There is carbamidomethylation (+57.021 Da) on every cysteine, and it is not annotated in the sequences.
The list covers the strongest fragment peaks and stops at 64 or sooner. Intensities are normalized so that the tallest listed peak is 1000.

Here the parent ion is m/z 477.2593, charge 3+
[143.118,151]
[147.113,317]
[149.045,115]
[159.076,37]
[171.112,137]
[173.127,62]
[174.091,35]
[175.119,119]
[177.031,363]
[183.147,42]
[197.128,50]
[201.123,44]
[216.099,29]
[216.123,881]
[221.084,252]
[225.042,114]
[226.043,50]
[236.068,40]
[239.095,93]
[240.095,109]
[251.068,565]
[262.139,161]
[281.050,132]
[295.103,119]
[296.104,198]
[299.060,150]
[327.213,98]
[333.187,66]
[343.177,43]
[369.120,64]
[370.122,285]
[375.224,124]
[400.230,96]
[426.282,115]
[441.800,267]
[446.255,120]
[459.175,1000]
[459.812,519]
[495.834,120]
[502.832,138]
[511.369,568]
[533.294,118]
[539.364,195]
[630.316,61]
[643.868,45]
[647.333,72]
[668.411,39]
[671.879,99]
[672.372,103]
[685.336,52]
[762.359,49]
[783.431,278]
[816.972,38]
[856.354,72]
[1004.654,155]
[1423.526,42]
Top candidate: GLRVLEDNSALDK (confident)
Calculated monoisotopic mass: 1428.7573 Da; Error: -0.8 ppm; Share of listed intensity explained: 28%; From protein: Dipeptidyl peptidase 4 (DPP4, P27487); Residues: 490-502; Order not fixed by the main ion series: G1-L2
Fragment annotation: a2 at 143.12, y1 at 147.11, b2 at 171.11, y2 at 262.14, b3 at 327.21, y3 at 375.22, b4 at 426.28, y4 at 446.26, a5 at 511.37, y5 at 533.29, b5 at 539.36, y6-NH3 at 630.32, y6 at 647.33, b6 at 668.41, y7 at 762.36, b7 at 783.43

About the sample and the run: The sample is from Homo sapiens. Sample details: material: laser-microdissected glomeruli (FFPE kidney biopsy); clinical group: C3 glomerulonephritis. The digestion used trypsin.